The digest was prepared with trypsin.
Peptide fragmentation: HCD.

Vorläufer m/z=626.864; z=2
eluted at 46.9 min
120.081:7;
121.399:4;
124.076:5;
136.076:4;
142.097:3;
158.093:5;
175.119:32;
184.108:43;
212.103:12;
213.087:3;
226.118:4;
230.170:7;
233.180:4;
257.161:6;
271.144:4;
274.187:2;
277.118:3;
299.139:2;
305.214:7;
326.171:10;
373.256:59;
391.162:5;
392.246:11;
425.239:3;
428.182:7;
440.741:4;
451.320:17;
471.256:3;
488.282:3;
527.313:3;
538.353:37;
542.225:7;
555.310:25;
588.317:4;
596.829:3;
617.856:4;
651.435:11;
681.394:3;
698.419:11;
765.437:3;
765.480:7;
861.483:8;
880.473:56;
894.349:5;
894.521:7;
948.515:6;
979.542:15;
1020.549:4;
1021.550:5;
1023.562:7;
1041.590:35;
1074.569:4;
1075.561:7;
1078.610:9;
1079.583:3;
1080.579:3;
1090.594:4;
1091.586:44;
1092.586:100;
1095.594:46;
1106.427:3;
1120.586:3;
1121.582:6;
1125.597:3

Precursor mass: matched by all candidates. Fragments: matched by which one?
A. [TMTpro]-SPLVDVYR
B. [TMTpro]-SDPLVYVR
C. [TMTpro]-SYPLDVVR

C, that is, [TMTpro]-SYPLDVVR. Count the b and y ions that match: 5 for A, 6 for B and 11 for C.

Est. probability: 99%
Fragment assignments:
- 136.076: immonium Y
- 158.093: y1-NH3
- 175.119: y1
- 257.161: y2-NH3
- 274.187: y2
- 305.214: cleaved tag
- 326.171: internal-PLD
- 373.256: y3
- 392.246: b1
- 425.239: internal-PLDV
- 471.256: y4-NH3
- 488.282: y4
- 527.313: a2
- 555.310: b2
- 617.856: parent-H2O²⁺
- 681.394: y6-NH3
- 698.419: y6
- 861.483: y7
- 880.473: b5
- 979.542: b6
- 1078.610: b7